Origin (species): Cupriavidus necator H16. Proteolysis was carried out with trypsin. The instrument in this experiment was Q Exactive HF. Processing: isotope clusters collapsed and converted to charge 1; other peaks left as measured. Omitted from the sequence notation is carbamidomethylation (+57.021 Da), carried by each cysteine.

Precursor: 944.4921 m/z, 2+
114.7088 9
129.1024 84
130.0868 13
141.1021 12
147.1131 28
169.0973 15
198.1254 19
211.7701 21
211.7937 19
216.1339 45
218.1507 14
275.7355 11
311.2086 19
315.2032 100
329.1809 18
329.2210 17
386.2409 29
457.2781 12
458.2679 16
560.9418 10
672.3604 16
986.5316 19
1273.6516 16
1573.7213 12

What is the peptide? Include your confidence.
- SKIESAANTTAAAGSAAAPAK | high, 99%

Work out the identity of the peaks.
{"129.1024": "y1-H2O", "130.0868": "y1-NH3", "141.1021": "int(AP-CO)", "147.1131": "y1", "169.0973": "int(AP)", "198.1254": "b2-H2O", "216.1339": "b2", "218.1507": "y2", "311.2086": "b3-H2O", "315.2032": "y3", "329.2210": "b3", "386.2409": "y4", "457.2781": "y5", "458.2679": "b4", "672.3604": "y8", "986.5316": "y12", "1273.6516": "b14"}

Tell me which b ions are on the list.
b2, b3, b4 and b14.